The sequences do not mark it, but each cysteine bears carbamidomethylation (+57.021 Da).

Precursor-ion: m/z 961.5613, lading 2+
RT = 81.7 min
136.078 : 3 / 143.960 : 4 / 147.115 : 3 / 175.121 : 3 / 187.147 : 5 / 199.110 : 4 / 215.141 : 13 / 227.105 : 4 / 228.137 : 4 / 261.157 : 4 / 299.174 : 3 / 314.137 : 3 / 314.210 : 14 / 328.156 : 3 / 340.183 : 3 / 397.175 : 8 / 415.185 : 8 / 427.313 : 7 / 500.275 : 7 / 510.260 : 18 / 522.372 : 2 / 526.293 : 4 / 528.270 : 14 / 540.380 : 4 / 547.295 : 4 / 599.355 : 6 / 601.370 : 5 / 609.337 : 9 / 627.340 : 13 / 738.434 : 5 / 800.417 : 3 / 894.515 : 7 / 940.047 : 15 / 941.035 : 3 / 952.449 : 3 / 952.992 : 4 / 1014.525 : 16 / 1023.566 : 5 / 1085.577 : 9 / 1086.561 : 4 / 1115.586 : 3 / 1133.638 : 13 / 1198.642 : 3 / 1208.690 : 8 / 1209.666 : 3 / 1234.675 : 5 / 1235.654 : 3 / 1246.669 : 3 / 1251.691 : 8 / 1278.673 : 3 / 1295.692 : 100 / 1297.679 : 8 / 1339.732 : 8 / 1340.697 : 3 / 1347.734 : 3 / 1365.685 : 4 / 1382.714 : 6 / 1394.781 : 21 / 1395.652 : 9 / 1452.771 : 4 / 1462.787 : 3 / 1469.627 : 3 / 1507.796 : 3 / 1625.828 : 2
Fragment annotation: y1 +K = 147.115, y2 +N = 261.157, y6 = 601.370, y7 +H = 738.434, y9 +GV = 894.515, y10 +E = 1023.566, y12 +GK[Carbamyl] = 1251.691, y13 +M = 1382.714, b2 +TL = 215.141, b3 +V = 314.210, b5 +LL = 540.380, y12-NH3 = 1234.675, y13-NH3 = 1365.685, b5-H2O = 522.372, a2 = 187.147
Best hit: TLVLLMGK[Carbamyl]EGVHGGLINK (0.90)
Monoisotopic mass: 1921.0819 Da
Intensity explained: 19%
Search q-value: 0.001
Taxon: Homo sapiens
Neutral mass: 1921.108 Da
Stretches of unproven order: T1-L2, G7-K8, G10-V11, G13-I16

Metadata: Organism: Homo sapiens. Sample conditions: strain: HK-2; material: cells. Digestion was done with trypsin. The peptide ions were fragmented by HCD; the mass spectrometer was Q Exactive.